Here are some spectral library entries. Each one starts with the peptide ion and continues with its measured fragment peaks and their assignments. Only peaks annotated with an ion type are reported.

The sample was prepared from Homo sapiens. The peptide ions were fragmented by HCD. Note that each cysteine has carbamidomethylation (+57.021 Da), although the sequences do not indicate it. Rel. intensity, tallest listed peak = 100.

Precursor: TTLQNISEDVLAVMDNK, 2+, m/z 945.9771
130.087 9 y1-NH3
185.092 18 b2-H2O
203.103 19 b2
242.150 26 int LQ
243.110 13 int QN
261.156 34 y2
298.176 29 b3-H2O
356.192 18 int LQN
376.187 24 y3
444.246 12 b4
507.223 86 y4
540.279 8 b5-H2O
541.261 19 b5-NH3
558.289 18 b5
606.292 39 y5
654.351 12 b6-NH3
671.376 17 b6
677.325 43 y6
790.413 26 y7
889.476 12 y8
937.465 32 p-NH3++
1004.505 24 y9
1133.538 17 y10
1220.583 100 y11
1333.664 25 y12
1447.715 26 y13
Conf.: very strong

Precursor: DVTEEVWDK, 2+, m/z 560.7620
84.045 5 immonium E-H2O
84.081 7 immonium K-NH3
88.040 4 a1
102.055 9 immonium E
129.102 12 y1-H2O
130.086 8 y1-NH3
147.113 19 y1
159.092 5 immonium W
173.128 4 int VT-CO
187.108 100 a2
201.123 3 int VT
203.103 10 int TE-CO
213.087 2 int TE-H2O
215.103 25 b2
231.097 11 int TE
262.139 11 y2
298.140 2 b3-H2O
316.150 2 b3
360.142 6 int TEE
448.219 17 y3
453.714 2 y7++
459.208 4 int VTEE
547.287 8 y4
551.752 4 p-H2O++
676.330 12 y5
805.372 9 y6
906.418 28 y7
Conf.: very strong

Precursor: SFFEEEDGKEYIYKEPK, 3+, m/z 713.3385
147.113 7 y1
207.113 100 a2
226.155 6 y2-H2O
235.108 32 b2
244.165 38 y2
355.198 10 y3-H2O
382.177 5 b3
501.304 5 y4
664.366 12 y5
685.351 5 y11++
749.876 7 y12++
814.397 18 y13++
869.909 6 y14-H2O++
878.918 18 y14++
952.451 48 y15++
1069.550 6 y8
1254.673 5 y10
Conf.: very strong